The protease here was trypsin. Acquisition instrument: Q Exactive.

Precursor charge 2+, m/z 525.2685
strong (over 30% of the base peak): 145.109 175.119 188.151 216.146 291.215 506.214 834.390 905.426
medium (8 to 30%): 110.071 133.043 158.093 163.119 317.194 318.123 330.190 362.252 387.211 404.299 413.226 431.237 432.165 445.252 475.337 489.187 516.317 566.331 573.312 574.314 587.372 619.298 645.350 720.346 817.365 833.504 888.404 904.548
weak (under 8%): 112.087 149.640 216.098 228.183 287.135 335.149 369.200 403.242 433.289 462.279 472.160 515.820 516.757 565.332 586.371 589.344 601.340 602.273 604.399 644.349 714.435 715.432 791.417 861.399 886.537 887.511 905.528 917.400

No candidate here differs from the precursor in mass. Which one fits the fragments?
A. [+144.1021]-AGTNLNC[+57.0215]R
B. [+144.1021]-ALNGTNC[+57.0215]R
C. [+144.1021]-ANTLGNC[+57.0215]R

C ([+144.1021]-ANTLGNC[+57.0215]R). The b and y ions that match come to 5 for A, 5 for B and 10 for C.

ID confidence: near certain
Annotation:
immonium R-NH3	112.087
immonium C(cam)	133.043
intact tag	145.109
y1-NH3+	158.093
y1+	175.119
a1+	188.151
b1+	216.146
y2-NH3+	318.123
b2+	330.190
y2+	335.149
a3+	403.242
b3-H2O+	413.226
b3+	431.237
y3-NH3+	432.165
y4-NH3+	489.187
y4+	506.214
p-NH3++	516.757
b5+	601.340
y5-NH3+	602.273
y5+	619.298
y6+	720.346
y7-NH3+	817.365
y7+	834.390